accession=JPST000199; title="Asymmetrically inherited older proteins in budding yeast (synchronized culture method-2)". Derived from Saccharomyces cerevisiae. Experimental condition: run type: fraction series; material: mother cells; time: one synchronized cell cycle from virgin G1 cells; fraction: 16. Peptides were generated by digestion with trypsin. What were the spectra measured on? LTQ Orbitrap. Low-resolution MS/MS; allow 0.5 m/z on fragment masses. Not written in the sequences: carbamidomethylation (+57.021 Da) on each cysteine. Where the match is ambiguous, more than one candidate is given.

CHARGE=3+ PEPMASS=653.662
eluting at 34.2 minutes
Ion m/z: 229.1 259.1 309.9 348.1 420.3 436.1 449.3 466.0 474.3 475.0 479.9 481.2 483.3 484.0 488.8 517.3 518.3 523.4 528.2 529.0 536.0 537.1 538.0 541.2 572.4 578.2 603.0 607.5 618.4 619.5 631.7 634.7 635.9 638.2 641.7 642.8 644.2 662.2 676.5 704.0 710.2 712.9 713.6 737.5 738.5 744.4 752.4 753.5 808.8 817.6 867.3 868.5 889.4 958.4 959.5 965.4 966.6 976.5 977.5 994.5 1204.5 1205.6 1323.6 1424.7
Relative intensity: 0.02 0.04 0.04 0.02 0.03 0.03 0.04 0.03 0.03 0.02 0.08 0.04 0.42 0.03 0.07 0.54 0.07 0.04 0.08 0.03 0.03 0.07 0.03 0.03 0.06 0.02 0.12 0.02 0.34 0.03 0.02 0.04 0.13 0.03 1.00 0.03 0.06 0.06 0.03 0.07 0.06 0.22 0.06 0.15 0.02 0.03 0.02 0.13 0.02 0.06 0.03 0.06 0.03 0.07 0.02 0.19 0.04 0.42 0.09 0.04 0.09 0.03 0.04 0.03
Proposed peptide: EPVQSSAHASPMLTPSGTR[Label:13C(6)] [80%] or EPVQSSAHASPMTLPSGTR[Label:13C(6)] [10%]
The order of two neighbouring residues is in doubt.
Observed mass: 1957.964 Da
Fragment matches for the leading candidate:
y7: 737.5
y8: 868.5
y9: 965.4
y9^2: 483.3
y15^2: 753.5
y16^2: 817.6
b5: 541.2
b10: 994.5
b10-18: 976.5
b12-18: 1204.5
b12-18^2: 603.0
y7 13C: 738.5
y9 13C: 966.6
b10-18 13C: 977.5